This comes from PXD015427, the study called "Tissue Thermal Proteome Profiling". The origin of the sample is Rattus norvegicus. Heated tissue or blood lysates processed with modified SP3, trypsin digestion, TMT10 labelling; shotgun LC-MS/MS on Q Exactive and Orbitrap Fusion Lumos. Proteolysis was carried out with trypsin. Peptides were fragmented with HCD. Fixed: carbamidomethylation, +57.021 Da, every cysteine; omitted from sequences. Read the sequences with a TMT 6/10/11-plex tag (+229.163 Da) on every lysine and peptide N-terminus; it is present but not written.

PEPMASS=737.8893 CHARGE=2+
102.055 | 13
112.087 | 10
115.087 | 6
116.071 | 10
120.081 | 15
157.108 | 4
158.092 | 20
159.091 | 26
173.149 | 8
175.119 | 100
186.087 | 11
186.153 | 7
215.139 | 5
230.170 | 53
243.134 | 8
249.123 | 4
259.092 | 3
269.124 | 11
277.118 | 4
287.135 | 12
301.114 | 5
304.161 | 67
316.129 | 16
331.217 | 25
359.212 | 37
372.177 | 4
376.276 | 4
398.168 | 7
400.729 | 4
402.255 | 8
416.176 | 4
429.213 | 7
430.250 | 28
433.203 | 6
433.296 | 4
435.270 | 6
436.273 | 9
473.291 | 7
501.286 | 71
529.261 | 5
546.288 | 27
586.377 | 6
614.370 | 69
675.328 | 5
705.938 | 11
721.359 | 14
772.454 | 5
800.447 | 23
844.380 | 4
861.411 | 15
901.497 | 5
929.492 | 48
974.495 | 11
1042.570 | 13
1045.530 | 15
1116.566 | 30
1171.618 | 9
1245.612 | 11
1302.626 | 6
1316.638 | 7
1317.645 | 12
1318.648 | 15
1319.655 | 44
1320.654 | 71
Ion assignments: 102.055 = Imm-E, 112.087 = Imm-R-NH3, 157.108 = y1-H2O, 158.092 = y1-NH3, 159.091 = Imm-W, 175.119 = y1, 215.139 = int(EL-CO), 230.170 = intact tag, 243.134 = int(EL), 259.092 = int(EE), 287.135 = y2-NH3, 304.161 = y2, 316.129 = int(WE), 331.217 = a1, 359.212 = b1, 372.177 = int(ELE), 402.255 = a2, 416.176 = y3-NH3, 429.213 = int(IWE), 430.250 = b2, 433.203 = y3, 473.291 = a3, 501.286 = b3, 529.261 = y4-NH3, 546.288 = y4, 586.377 = a4, 614.370 = b4, 675.328 = y5, 772.454 = a5, 800.447 = b5, 844.380 = y6-NH3, 861.411 = y6, 901.497 = a6, 929.492 = b6, 974.495 = y7, 1042.570 = b7, 1045.530 = y8, 1116.566 = y9, 1171.618 = b8
Potential peptides: {"EAAIWELEER": 0.99}
Elemental formula: C63[13C]4H104N15[15N]O21 | Intensity explained: 73% | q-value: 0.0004 | Protein match: STE20-like serine/threonine-protein kinase (Slk, O08815) | Protein positions: 973-982 | Species: Rattus norvegicus | Observed mass: 1473.764 Da